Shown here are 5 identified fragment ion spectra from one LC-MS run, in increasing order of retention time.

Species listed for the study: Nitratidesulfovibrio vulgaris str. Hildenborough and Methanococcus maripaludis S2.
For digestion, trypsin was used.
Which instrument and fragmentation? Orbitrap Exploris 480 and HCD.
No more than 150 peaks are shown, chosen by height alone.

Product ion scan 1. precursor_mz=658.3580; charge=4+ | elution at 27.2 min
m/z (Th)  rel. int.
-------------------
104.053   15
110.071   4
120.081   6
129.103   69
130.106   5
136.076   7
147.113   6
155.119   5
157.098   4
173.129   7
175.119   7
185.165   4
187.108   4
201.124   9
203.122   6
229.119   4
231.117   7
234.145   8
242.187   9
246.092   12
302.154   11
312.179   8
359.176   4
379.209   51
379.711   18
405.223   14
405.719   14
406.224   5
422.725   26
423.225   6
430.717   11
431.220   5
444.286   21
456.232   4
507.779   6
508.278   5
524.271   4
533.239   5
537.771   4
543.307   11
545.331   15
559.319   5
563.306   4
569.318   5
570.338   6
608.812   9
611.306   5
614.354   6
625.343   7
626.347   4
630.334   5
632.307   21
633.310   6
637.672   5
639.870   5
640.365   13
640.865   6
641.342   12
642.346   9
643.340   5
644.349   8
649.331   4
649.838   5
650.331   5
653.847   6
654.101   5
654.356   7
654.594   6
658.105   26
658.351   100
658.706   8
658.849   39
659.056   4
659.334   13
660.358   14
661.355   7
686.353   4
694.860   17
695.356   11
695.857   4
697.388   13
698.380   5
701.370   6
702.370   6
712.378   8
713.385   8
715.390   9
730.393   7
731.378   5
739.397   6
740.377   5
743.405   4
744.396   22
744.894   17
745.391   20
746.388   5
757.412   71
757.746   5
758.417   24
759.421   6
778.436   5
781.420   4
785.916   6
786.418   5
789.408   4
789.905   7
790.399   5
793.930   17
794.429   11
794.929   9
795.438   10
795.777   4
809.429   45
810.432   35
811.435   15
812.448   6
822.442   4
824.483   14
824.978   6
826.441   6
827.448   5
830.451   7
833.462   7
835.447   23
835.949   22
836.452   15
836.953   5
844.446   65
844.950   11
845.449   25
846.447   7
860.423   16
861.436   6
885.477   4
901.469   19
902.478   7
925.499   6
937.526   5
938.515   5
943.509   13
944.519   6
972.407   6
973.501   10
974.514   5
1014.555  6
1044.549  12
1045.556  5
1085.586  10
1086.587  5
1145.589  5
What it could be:
  M(+15.99)KEQVIDIATKDVVTVSPDTPISK 99%
Elemental formula: C114H196N28O40S; Bond coverage: 17 of 23; Protein: CBS domain-containing protein (MMP1016, Q6LYH5); Taxon: Methanococcus maripaludis; Stretches of unproven order: M1-Q4, I6-D7, K11-D12, P21-I22
Fragment matches:
y7	757.412
y1-18	129.103
y8	844.446
y7^2	379.209
y8^2	422.725
y8+i	845.449
y7+i	758.417
b15-18^2	835.447
b13^2	744.396
b15-18^2+i	835.949
y4	444.286
b5	632.307
b13^2+2i	745.391
y7^2+i	379.711
b12^2	694.860
b14^2	793.930
b13^2+i	744.894
b7	860.423
b15-18^2+2i	836.452
y5	545.331
immonium M	104.053
y6	660.358
y9	943.509
b9	1044.549
b12^2+i	695.356
b14^2+i	794.429
b7^2	430.717
b8	973.501
int. VT	201.124
b14^2+2i	794.929
y2	234.145
p-17^4+i	654.356
y8+2i	846.447
b17^3	625.343
int. VT-28	173.129
y9+i	944.519
y8^2+i	423.225
p-18^4	653.847
b5+i	633.310
y7+2i	759.421
y7-18	739.397
y1	147.113
y9-18	925.499
y8-18	826.441
b10	1145.589
b7^2+i	431.220
y1-18+i	130.106
y6-17	643.340
b4	533.239
b9+i	1045.556
p-17^4	654.101
y8-18+i	827.448
int. PDTPIS	611.306
b15-18^2+3i	836.953
y7-17	740.377
b12-17^2	686.353
int. PDTPI	524.271
int. VS	187.108
int. ID	229.119
y14^2	743.405
b15^3	563.306
b12^2+2i	695.857
b16-17^2	885.477
Probably mixed in: VMALGFQLSHGR, charge 2, m/z 658.35; its peaks: y1 175.119, b2 231.117, b3 302.154, y4 456.232, y5 569.318, y8 901.469, y9 1014.555, y10 1085.586

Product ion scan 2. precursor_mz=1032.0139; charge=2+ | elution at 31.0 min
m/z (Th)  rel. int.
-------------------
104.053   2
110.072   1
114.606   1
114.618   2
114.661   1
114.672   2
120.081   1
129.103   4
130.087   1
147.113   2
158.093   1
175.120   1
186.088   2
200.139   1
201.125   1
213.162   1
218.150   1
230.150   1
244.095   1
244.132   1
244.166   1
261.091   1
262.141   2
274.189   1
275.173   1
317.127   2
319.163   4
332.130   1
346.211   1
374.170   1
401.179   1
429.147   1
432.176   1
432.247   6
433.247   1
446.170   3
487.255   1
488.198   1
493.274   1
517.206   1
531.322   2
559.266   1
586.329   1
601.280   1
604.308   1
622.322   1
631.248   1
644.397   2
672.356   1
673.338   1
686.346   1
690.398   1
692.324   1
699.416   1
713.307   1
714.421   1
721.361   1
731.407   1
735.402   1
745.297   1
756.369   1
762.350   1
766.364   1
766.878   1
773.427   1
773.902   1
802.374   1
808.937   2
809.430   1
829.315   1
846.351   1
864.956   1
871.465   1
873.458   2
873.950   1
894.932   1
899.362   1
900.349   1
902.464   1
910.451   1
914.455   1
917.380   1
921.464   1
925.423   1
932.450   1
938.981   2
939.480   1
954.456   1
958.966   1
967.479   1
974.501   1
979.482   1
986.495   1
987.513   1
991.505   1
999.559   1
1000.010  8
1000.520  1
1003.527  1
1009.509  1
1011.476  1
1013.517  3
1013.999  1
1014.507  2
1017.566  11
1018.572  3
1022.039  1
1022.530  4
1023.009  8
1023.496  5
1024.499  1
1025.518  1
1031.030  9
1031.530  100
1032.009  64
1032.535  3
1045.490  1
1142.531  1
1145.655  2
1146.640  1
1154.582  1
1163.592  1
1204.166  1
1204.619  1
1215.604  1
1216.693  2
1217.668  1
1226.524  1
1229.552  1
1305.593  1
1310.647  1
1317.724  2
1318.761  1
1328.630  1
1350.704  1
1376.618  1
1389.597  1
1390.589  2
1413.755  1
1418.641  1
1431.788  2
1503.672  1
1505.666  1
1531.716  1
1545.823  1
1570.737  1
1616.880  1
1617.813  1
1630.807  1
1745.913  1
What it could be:
  NAMEANNTAKPFELVLGDK via the M+1 peak 90%
Elemental formula: C89H144N24O30S; Bond coverage: 18 of 18; Stretches of unproven order: none
Fragment matches:
y9	1017.566
p-17^2	1023.009
y4	432.247
y3	319.163
y1-18	129.103
p-18^2	1022.530
y9+i	1018.572
b4	446.170
b2	186.088
b3	317.127
y10	1145.655
y17^2	938.981
y11	1216.693
y15^2	808.937
y12	1317.724
y16^2	873.458
immonium M	104.053
y1	147.113
y5	531.322
y6	644.397
y13	1431.788
y2	262.141
y14	1545.823
y17^2+i	939.480
y15	1616.880
y7	773.427
b11	1142.531
y9-18	999.559
int. PFEL	487.255
b5	517.206
y18^2	974.501
int. AME	332.130
b9	917.380
b8	846.351
a2	158.093
y16	1745.913
b15	1630.807
b14	1531.716
int. ME	261.091
int. AK	200.139
int. PFELV	586.329
b9-17	900.349
b14^2	766.364
b6	631.248
b10	1045.490
immonium F	120.081
b13	1418.641
b8-17	829.315
b4-17	429.147
y1-17	130.087
y13-18	1413.755
int. PFE	374.170
b7	745.297
y4+i	433.247
int. ANNT	401.179
b9-18	899.362
y2-18	244.132
y16-17^2	864.956
int. LV	213.162

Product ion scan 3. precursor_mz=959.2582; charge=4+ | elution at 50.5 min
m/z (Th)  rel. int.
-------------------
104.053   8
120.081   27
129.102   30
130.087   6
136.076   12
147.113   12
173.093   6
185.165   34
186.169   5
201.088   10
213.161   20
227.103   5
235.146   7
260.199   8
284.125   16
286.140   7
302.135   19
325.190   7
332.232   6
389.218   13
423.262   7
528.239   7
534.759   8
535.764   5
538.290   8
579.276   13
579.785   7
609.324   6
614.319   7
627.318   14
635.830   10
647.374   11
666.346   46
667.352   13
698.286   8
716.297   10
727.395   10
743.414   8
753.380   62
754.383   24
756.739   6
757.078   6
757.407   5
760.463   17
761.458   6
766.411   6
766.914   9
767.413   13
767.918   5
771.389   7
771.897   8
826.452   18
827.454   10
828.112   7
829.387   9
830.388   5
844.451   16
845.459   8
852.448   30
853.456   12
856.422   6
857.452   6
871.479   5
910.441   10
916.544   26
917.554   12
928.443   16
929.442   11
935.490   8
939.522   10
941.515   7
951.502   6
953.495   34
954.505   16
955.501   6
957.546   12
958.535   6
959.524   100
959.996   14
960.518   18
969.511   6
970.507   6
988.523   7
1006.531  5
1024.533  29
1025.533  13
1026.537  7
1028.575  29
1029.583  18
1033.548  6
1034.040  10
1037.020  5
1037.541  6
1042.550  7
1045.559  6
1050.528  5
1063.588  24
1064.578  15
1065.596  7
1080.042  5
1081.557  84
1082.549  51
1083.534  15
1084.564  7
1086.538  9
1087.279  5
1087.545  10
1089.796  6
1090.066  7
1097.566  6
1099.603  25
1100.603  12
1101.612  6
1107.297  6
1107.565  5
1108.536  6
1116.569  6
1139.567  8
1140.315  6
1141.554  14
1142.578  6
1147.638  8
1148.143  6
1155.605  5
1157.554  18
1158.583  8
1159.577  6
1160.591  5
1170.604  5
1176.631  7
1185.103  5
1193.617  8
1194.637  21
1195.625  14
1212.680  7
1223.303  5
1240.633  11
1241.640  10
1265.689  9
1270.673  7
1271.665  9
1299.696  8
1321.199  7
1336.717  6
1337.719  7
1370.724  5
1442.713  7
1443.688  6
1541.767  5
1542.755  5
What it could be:
  EATPEGMLVSAAIGDVPYKPGTVTLAALGATVSGADYIK 98%
Elemental formula: C171H277N41O56S; Bond coverage: 23 of 38; Protein: (5-formylfuran-3-yl)methyl phosphate synthase (mfnB, Q6LZC1); Taxon: Methanococcus maripaludis; Stretches of unproven order: E1-A2, P4-E5, G6-M7, S10-A12, I13-V16, P17-V23, T24-L25
Fragment matches:
y11	1081.557
y7	753.380
y6	666.346
y9	953.495
int. LV-28	185.165
y8	852.448
y1-18	129.102
y10	1024.533
y7+i	754.383
y12	1194.637
int. LV	213.161
b3	302.135
b12	1157.554
b3-18	284.125
y9+i	954.505
b9	928.443
int. PEGMLV	627.318
y16-17^2	767.413
int. PYK	389.218
y6+i	667.352
y10+i	1025.533
immonium Y	136.076
y8+i	853.456
y1	147.113
b25-18^2	1240.633
b9+i	929.442
b2	201.088
b9-18	910.441
b7	716.297
b8	829.387
y13	1265.689
y16-18^2	766.914
b7-18	698.286
immonium M	104.053
y9-18	935.490
y4	538.290
y2	260.199
y14+i	1337.719
y10+2i	1026.537
y3	423.262
b5	528.239
int. IGD	286.140
y12-18	1176.631
y1-17	130.087
y30^3	969.511
y14	1336.717
b23^2	1142.578
y9+2i	955.501
y5	609.324
a2	173.093
y16-17^2+i	767.918
int. LV-28+i	186.169
b16	1541.767
int. PE	227.103
y10-18	1006.531
b8+i	830.388

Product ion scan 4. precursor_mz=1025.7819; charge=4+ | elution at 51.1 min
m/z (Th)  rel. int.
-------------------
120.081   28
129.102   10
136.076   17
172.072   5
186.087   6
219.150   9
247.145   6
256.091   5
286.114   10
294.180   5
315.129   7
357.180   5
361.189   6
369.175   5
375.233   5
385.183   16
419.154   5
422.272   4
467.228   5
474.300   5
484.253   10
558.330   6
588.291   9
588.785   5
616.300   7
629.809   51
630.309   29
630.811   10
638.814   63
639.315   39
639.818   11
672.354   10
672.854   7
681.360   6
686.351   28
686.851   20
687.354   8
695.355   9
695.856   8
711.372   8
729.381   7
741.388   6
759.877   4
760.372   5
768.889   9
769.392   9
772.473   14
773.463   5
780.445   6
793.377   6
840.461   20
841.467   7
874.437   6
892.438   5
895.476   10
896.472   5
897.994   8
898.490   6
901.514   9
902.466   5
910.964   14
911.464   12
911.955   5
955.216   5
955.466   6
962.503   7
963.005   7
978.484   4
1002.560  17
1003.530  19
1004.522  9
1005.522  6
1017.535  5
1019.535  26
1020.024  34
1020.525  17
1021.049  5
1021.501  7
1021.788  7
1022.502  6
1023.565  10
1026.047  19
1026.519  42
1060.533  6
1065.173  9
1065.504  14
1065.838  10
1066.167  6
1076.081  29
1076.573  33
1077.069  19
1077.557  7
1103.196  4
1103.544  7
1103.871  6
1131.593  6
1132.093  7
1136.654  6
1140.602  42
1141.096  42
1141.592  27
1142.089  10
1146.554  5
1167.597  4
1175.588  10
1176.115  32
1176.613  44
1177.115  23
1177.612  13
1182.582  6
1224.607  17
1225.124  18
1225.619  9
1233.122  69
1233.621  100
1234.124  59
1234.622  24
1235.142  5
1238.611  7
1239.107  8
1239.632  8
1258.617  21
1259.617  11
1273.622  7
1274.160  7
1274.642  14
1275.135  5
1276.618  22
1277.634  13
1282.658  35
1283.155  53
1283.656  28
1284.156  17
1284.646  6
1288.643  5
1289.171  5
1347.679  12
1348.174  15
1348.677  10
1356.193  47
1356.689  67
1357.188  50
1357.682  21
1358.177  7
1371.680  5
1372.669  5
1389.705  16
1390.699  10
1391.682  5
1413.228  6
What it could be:
  NGNVVKEVYGDTIFVNAEINESLESELLKDLNMKFK 99%
Elemental formula: C182H291N45O60S; Bond coverage: 25 of 35; Protein: Tungsten containing formylmethanofuran dehydrogenase, subunit A (fwdA, Q6LXU8); Taxon: Methanococcus maripaludis; Stretches of unproven order: N1-G2, K6-E7, S22-L27, L31-M33, F35-K36
Fragment matches:
y21^2+i	1233.621
y21^2	1233.122
y23^2+i	1356.689
b12^2	638.814
y21^2+2i	1234.124
y22^2+i	1283.155
b12-18^2	629.809
y23^2+2i	1357.188
y23^2	1356.193
y20^2+i	1176.613
y19^2+i	1141.096
y19^2	1140.602
b12^2+i	639.315
y22^2	1282.658
y18^2+i	1076.573
y20^2	1176.115
b12-18^2+i	630.309
y18^2	1076.081
immonium F	120.081
y22^2+2i	1283.656
b13-18^2	686.351
y19^2+2i	1141.592
y17^2	1019.535
y21^2+3i	1234.622
y20^2+2i	1177.115
b12	1276.618
b12-18	1258.617
y23^2+3i	1357.682
b8	840.461
b13-18^2+i	686.851
b9	1003.530
y18^2+2i	1077.069
y21-17^2	1224.607
y22^2+3i	1284.156
immonium Y	136.076
b4	385.183
b13	1389.705
y23-17^2+i	1348.174
b17^2	910.964
y20^2+3i	1177.612
b17^2+i	911.464
y23-17^2	1347.679
b12^2+2i	639.818
b12-18+i	1259.617
b5	484.253
y23-17^2+2i	1348.677
b3	286.114
y1-18	129.102
b13+i	1390.699
b11	1175.588
y7	895.476
y19^2+3i	1142.089
b12-18^2+2i	630.811
y8	1023.565
b13^2	695.355
b11^2	588.291
b14^2+i	769.392
int. FV-28	219.150
b14^2	768.889
y15^2	897.994
b13^2+i	695.856
b13-18^2+2i	687.354
y16^2	962.503
p-17^4	1021.501
y19-18^2+i	1132.093
b8+i	841.467
y22-17^2	1274.160
int. NAE	315.129
y16^2+i	963.005
y15^2+i	898.490
y6	780.445
b10	1060.533
y9	1136.654
int. FVN	361.189
int. NA	186.087
b7	741.388
int. FV	247.145
y19-18^2	1131.593
b2	172.072
y7+i	896.472
int. EIN	357.180
b5-17	467.228
y2	294.180
b13-17	1372.669
b13-18	1371.680
b14-17^2	760.372
b17-17^2	902.466
b14-18^2	759.877
y3	422.272
y20-17^2	1167.597

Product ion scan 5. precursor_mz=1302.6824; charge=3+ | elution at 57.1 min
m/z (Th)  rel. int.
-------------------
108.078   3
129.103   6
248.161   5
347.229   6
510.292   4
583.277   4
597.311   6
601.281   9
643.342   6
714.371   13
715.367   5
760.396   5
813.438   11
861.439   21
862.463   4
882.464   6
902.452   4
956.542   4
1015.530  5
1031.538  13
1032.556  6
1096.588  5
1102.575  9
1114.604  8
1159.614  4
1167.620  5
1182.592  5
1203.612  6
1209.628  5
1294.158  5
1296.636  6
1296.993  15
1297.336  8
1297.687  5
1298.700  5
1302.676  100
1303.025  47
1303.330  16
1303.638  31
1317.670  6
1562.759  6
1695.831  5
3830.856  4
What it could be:
  VIDDSALVSLTASSIQNILEAAFTENTAGITYSYVTK 90%
Elemental formula: C173H277N41O61; Bond coverage: 13 of 36; Protein: Methanogen extracellular protein (TIGR04279 family) (MMP0369, Q6M0A2); Taxon: Methanococcus maripaludis; Stretches of unproven order: V1-A6, S9-T11, A12-E25, G29-I30, Y32-S33, T36-K37
Fragment matches:
p^3	1302.676
y7	861.439
p-17^3	1296.993
b7	714.371
y9	1031.538
b8	813.438
y10	1102.575
b6	601.281
b11	1114.604
p-17^3+i	1297.336
y11	1203.612
y12	1317.670
y3	347.229
y1-18	129.103
b9-18	882.464
y6	760.396
b11-18	1096.588
b12-18	1167.620
y2	248.161
y4	510.292
b6-18	583.277